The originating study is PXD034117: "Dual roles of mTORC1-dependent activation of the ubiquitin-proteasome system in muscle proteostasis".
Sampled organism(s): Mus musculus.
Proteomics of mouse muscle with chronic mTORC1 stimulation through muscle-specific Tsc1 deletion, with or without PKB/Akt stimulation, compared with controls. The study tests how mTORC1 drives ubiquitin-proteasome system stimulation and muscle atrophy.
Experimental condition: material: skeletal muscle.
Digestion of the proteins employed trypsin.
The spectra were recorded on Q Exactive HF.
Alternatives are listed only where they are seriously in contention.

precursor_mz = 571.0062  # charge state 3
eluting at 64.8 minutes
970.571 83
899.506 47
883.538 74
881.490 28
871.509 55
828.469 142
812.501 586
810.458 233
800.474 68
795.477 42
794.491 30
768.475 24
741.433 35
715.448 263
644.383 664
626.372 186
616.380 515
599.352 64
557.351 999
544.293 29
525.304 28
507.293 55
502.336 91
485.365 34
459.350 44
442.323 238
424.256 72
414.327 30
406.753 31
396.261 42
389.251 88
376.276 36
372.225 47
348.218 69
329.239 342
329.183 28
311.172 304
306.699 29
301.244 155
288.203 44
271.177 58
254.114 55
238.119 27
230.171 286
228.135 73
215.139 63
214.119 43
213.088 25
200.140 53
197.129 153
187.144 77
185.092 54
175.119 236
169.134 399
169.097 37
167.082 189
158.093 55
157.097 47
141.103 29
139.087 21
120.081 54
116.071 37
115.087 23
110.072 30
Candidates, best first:
1. (+229.16)-VLDSPSAPVNLTIR (confident)
Molecular formula: C73[13C]4H132N19[15N]O23 | Matched intensity: 92% | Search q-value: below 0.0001 | Source protein: Titin (Ttn, A2ASS6) | Protein's organism: Mus musculus
Marked peaks: 141.103 -> int(AP-CO) | 157.097 -> int(SP-CO) | 158.093 -> y1-NH3+ | 167.082 -> int(SP-H2O) | 169.097 -> int(AP) | 169.134 -> int(PV-CO) | 175.119 -> y1+ | 185.092 -> int(SP) | 187.144 -> int(LT-CO) | 197.129 -> int(PV) | 200.140 -> int(NL-CO) | 214.119 -> int(VN) | 215.139 -> int(LT) | 228.135 -> int(NL) | 230.171 -> intact tag | 271.177 -> y2-NH3+ | 288.203 -> y2+ | 301.244 -> a1+ | 311.172 -> int(PVN) | 329.183 -> int(NLT) | 329.239 -> b1+ | 372.225 -> y3-NH3+ | 389.251 -> y3+ | 406.753 -> y7++ | 414.327 -> a2+ | 424.256 -> int(PVNL) | 442.323 -> b2+ | 502.336 -> y4+ | 525.304 -> int(PVNLT) | 557.351 -> b3+ | 599.352 -> y5-NH3+ | 616.380 -> y5+ | 626.372 -> b4-H2O+ | 644.383 -> b4+ | 715.448 -> y6+ | 741.433 -> b5+ | 794.491 -> y7-H2O+ | 795.477 -> y7-NH3+ | 800.474 -> a6+ | 810.458 -> b6-H2O+ | 812.501 -> y7+ | 828.469 -> b6+ | 871.509 -> a7+ | 881.490 -> b7-H2O+ | 883.538 -> y8+ | 899.506 -> b7+ | 970.571 -> y9+